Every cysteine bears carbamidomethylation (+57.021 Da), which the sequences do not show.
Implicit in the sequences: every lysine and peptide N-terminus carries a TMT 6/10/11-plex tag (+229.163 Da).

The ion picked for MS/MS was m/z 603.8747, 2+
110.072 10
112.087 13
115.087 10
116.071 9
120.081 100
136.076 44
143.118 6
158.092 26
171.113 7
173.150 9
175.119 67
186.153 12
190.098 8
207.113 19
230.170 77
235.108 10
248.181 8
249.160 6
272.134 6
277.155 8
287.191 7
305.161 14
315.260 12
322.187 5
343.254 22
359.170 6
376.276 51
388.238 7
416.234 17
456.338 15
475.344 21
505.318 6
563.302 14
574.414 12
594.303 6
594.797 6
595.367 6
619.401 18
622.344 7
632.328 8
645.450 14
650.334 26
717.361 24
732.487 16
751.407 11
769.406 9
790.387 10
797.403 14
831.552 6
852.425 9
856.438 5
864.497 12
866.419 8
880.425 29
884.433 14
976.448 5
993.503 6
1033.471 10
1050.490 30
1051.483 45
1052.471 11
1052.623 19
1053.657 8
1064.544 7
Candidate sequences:
1. LIYLVSNR, probability 99%
Monoisotopic mass: 1205.7335 Da
Precursor mass error: +1.1 ppm
Intensity explained: 33%
Bond coverage: 6 of 7
Neutral mass: 1205.735 Da
Peak annotations: 112.087 imm. R-NH3, 136.076 imm. Y, 158.092 y1-NH3, 175.119 y1, 230.170 cleaved tag, 272.134 y2-NH3, 315.260 a1, 343.254 b1, 359.170 y3-NH3, 456.338 b2, 619.401 b3, 732.487 b4, 751.407 y6, 831.552 b5, 864.497 y7
Probably mixed in: GEFSFSFR [z=2] - 322.187 y2, 416.234 b2, 563.302 b3, 650.334 b4, 790.387 y6, 797.403 b5, 884.433 b6

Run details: The sample analysed here came from Canis lupus familiaris. The sample: material: cerebrospinal fluid; multiplexed groups: intervertebral disc herniation and healthy control, with pooled internal standard. For digestion, trypsin was used. Measured on Q Exactive Plus.